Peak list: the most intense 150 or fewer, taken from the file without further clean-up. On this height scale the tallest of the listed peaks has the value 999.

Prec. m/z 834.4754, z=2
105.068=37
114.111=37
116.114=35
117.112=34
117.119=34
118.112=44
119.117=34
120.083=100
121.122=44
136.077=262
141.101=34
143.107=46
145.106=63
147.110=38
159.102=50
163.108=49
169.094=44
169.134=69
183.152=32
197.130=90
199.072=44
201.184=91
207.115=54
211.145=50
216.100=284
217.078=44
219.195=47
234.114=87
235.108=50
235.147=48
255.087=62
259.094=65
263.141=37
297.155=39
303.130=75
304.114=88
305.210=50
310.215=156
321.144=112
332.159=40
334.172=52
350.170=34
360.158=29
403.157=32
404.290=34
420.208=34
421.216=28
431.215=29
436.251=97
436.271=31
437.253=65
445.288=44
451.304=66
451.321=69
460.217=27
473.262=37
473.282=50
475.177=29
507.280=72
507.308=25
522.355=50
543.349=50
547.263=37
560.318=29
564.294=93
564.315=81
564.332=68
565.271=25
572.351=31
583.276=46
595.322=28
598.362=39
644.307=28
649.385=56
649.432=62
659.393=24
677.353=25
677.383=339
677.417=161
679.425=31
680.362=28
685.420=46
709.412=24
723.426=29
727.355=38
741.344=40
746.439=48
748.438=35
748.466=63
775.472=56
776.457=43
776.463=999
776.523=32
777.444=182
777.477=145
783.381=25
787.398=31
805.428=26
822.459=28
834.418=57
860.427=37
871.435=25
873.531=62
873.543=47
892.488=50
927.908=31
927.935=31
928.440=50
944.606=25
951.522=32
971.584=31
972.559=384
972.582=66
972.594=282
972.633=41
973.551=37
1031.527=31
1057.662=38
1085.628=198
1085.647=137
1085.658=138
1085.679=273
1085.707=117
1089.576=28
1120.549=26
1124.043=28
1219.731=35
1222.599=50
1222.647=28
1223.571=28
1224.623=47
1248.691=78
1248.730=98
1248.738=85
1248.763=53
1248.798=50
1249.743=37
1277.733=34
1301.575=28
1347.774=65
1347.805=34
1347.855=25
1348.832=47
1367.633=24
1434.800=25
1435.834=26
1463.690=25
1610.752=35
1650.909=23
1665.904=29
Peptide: (itraq8)-MAGLVPVLYVSQS
Reliability: near certain, 99%
Could also be: none
Formula: C69[13C]7H126N17[15N]O21S | Precursor error: +5.5 ppm | Precursor neutral mass: 1666.936 Da | Order not fixed by the main ion series: A2-G3, Q12-S13
Peak identities: {"114.11": "reporter ion", "116.11": "reporter ion", "117.11": "reporter ion", "117.12": "reporter ion", "118.11": "reporter ion", "119.12": "reporter ion", "121.12": "reporter ion", "136.08": "imm Y", "216.10": "y2-18", "217.08": "y2-17", "234.11": "y2", "303.13": "y3-18", "304.11": "y3-17", "310.22": "int LVP", "321.14": "y3", "332.16": "int YVS-18", "350.17": "int YVS", "420.21": "y4", "436.25": "b1", "564.32": "b3", "565.27": "y5-18", "583.28": "y5", "659.39": "b4-18", "677.38": "b4", "776.46": "b5", "873.53": "b6", "892.49": "y8", "972.58": "b7", "1085.68": "b8", "1248.73": "b9", "1347.81": "b10"}

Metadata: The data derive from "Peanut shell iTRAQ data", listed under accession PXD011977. Sampled organism(s): Arachis hypogaea. Experimental condition: run type: fraction series; material: shell; extract: high-pH reversed-phase peptide fraction; itraq channels: mixed treatment conditions. Enzyme used for proteolysis: trypsin. Spectra were acquired on TripleTOF 5600.